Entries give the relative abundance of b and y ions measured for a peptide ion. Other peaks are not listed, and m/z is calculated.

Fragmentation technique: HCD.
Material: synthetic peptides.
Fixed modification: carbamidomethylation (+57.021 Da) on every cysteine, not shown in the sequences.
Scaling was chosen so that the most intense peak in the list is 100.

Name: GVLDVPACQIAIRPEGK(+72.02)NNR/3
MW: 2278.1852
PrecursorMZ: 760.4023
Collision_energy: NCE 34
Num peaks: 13
157.097 84 b2
175.119 54 y1
270.181 42 b3
385.208 100 b4
484.277 27 b5
521.773 9 y8^2
613.834 22 y10^2
660.342 50 y5
670.376 23 y11^2
734.405 36 y12^2
886.438 44 y7
939.001 16 b17^2
1237.661 8 b12

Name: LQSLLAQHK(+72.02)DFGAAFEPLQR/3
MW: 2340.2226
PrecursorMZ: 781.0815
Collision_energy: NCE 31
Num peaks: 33
175.119 100 y1
242.150 26 b2
257.161 3 y4^2
303.178 1 y2
329.182 9 b3
395.216 1 y6^2
416.262 3 y3
513.314 22 y4
568.298 1 y10^2
603.828 2 b10^2
626.387 1 b6
642.357 9 y5
677.362 7 b11^2
705.872 1 b12^2
741.391 3 b13^2
789.425 13 y6
858.429 2 y14^2
860.462 17 y7
891.505 1 b8
893.947 4 y15^2
931.500 2 y8
950.489 16 y16^2
988.521 10 y9
1050.547 27 y18^2
1091.621 1 b9
1135.589 6 y10
1206.648 4 b10
1250.616 7 y11
1450.733 4 y12
1587.791 3 y13
1715.850 1 y14
1786.887 1 y15
1925.976 1 b17

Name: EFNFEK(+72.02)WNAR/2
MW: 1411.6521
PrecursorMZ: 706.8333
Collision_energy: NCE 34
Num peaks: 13
175.119 29 y1
246.156 13 y2
277.118 25 b2
360.199 34 y3
373.701 4 y5^2
391.161 18 b3
538.230 4 b4
546.278 80 y4
746.394 93 y5
875.437 100 y6
1022.505 59 y7
1136.548 59 y8
1238.548 2 b9

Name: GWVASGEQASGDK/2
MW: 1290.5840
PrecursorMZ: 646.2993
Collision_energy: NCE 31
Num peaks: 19
147.113 23 y1
244.108 100 b2
262.140 6 y2
343.176 32 b3
406.193 11 y4
414.214 10 b4
475.215 12 y10^2
477.230 11 y5
501.246 5 b5
524.749 6 y11^2
558.267 3 b6
605.289 3 y6
687.310 1 b7
791.353 19 y8
878.385 49 y9
886.405 1 b9
949.422 96 y10
1030.459 1 b11
1048.491 16 y11

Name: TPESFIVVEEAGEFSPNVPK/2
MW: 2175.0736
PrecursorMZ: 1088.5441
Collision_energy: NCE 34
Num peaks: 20
147.113 31 y1
199.108 46 b2
244.166 82 y2
328.150 32 b3
343.234 13 y3
415.182 41 b4
554.330 100 y5
562.251 38 b5
641.362 19 y6
675.335 52 b6
774.403 30 b7
788.430 24 y7
873.472 11 b8
974.494 49 y9
1045.531 32 y10
1174.574 30 y11
1303.616 65 y12
1402.685 70 y13
1501.753 65 y14
1614.837 18 y15

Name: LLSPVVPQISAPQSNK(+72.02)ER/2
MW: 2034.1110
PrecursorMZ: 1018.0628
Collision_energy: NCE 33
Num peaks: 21
175.119 5 y1
227.175 5 b2
304.162 1 y2
314.207 5 b3
411.260 1 b4
504.278 2 y3
510.329 5 b5
609.397 3 b6
618.321 1 y4
705.353 3 y5
713.868 2 y12^2
833.411 1 y6
930.464 23 y7
1001.501 8 y8
1088.533 20 y9
1201.617 10 y10
1329.676 3 y11
1426.729 100 y12
1525.797 6 y13
1624.865 1 y14
1721.918 2 y15